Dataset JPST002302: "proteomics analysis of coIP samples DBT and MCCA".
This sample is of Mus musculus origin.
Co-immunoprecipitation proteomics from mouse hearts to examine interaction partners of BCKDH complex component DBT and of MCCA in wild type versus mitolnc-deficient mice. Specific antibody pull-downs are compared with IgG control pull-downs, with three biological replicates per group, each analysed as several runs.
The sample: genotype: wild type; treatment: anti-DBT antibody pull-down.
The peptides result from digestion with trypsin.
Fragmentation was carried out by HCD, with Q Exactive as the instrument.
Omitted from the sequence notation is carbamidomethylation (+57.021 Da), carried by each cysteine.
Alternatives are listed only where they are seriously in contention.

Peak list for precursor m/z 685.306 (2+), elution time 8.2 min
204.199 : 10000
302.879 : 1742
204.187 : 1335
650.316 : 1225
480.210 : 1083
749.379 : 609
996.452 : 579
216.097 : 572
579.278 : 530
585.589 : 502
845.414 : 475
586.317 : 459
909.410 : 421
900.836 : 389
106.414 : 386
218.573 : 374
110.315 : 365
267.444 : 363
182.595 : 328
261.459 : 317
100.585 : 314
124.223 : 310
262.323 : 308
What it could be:
- GTTNSCVAVM[Oxidation]EGK: secure, 99%
Mods: oxidation on M10; Chemical formula: C53H92N16O22S2; Calculated mass: 1368.6014 Da; Backbone bonds with an ion: 6 of 12; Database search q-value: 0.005; From protein: Stress-70 protein, mitochondrial (Hspa9, P38647); Precursor neutral mass: 1368.597 Da; Specificity: one end was not made by the enzyme
Matched peaks:
- y4, 480.210
- y5 +V, 579.278
- y6 +A, 650.316
- y7 +V, 749.379
- y8 +C, 909.410
- y9 +S, 996.452
- y6-CH4SO, 586.317
- y8-CH4SO, 845.414